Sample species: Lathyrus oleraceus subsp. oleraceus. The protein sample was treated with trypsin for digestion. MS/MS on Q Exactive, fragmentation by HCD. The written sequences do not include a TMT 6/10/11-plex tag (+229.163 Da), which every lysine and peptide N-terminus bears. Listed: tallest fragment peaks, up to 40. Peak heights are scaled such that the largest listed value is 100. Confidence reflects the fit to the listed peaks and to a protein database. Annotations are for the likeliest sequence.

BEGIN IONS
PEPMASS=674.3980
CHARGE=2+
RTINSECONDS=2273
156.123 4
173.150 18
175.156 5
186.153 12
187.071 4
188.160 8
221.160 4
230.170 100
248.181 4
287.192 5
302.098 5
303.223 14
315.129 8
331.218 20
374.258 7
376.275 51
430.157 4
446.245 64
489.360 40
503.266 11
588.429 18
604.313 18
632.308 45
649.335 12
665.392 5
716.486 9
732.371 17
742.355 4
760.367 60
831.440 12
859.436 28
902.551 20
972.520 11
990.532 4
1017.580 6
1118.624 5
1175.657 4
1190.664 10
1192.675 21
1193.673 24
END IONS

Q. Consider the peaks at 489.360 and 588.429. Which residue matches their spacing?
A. The gap amounts to 99.069; the matching residue is valine (V) at residue mass 99.068.

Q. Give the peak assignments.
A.
| m/z | ion |
|---|---|
| 187.071 | internal-GE |
| 230.170 | cleaved tag |
| 302.098 | internal-DGE |
| 303.223 | a1 |
| 315.129 | internal-GEQ |
| 331.218 | b1 |
| 376.275 | y1 |
| 430.157 | internal-DGEQ |
| 446.245 | b2 |
| 489.360 | y2 |
| 503.266 | b3 |
| 588.429 | y3 |
| 604.313 | a4 |
| 632.308 | b4 |
| 665.392 | precursor-18^2 |
| 716.486 | y4 |
| 732.371 | a5 |
| 742.355 | b5-18 |
| 760.367 | b5 |
| 831.440 | a6 |
| 859.436 | b6 |
| 902.551 | y6 |
| 972.520 | b7 |
| 1017.580 | y7 |

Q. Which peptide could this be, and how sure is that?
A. TDGEQVLK - near certain, 99%

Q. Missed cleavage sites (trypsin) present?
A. Zero missed sites.